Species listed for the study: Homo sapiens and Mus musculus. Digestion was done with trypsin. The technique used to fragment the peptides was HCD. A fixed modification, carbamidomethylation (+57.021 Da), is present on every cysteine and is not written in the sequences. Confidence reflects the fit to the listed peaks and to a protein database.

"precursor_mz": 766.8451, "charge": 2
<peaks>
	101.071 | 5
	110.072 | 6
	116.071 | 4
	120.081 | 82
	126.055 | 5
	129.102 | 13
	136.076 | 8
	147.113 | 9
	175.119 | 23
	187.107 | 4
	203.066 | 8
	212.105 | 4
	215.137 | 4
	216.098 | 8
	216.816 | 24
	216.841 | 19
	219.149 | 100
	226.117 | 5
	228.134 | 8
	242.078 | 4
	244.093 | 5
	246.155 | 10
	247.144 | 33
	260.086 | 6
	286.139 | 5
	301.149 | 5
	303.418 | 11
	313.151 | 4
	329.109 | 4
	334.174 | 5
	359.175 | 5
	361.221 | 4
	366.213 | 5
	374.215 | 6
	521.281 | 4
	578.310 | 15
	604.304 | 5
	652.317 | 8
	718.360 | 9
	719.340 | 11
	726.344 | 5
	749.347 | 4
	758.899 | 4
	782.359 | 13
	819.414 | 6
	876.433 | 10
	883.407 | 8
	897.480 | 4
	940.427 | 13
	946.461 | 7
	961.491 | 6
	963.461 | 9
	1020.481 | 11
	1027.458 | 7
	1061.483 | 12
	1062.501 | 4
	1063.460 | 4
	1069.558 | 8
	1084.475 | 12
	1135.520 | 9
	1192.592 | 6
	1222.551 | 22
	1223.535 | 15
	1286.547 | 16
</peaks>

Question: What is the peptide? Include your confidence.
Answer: FVSDGSGTGM(ox)GFQAR
Est. probability: 99%
Competing matches: none close

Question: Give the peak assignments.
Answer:
imm(Q): 101.071
imm(F): 120.081
y1: 175.119
VS internal: 187.107
SD internal: 203.066
GTG internal: 216.098
a2: 219.149
SDG-H2O internal: 242.078
y2: 246.155
b2: 247.144
SDG internal: 260.086
b3: 334.174
y3: 374.215
y4: 521.281
y5: 578.310
y7-CH4SO: 718.360
y7: 782.359
y9-CH4SO: 876.433
y8: 883.407
y9: 940.427
y10-CH4SO: 963.461
y11-CH4SO: 1020.481
y10: 1027.458
y11: 1084.475
b13-CH4SO: 1223.535
y13: 1286.547

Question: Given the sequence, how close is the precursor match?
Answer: The calculated value is m/z 766.8435, and the resulting error is +2.0 ppm.

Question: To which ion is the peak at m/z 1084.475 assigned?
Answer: For m/z 1084.475, the assignment is y11: the last 11 residues (GSGTGMGFQAR), charge 1+.